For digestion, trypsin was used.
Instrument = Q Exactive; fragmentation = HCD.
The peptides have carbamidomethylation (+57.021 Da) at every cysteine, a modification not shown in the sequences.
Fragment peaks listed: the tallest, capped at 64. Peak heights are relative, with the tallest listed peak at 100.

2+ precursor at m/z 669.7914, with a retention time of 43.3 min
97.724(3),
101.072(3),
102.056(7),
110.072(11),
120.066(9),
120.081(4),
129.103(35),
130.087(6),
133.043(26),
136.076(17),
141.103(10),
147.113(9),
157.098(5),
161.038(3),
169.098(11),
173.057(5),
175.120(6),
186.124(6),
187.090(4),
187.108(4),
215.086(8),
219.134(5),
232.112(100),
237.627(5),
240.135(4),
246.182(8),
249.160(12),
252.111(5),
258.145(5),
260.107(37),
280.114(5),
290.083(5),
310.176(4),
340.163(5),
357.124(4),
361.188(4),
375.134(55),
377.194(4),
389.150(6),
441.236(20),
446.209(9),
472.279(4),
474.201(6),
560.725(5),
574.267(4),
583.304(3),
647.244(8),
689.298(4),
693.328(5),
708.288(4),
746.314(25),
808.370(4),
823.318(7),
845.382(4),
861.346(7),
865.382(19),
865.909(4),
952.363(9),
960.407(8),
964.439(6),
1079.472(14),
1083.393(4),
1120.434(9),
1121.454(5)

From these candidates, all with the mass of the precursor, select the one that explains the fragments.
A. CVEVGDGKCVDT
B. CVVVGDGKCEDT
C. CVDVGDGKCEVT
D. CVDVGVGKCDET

C, namely CVDVGDGKCEVT.

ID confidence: 99%
Peak identities:
102.056 y1-H2O
120.066 y1
129.103 internal VG-CO
133.043 a1
157.098 internal VG
173.057 internal GD
186.124 internal GK
219.134 y2
232.112 a2
260.107 b2
290.083 internal CE
357.124 b3-H2O
375.134 b3
389.150 internal CEV
446.209 a4
474.201 b4
560.725 b10²⁺
693.328 y6
865.382 y8
964.439 y9
1079.472 y10
1120.434 b10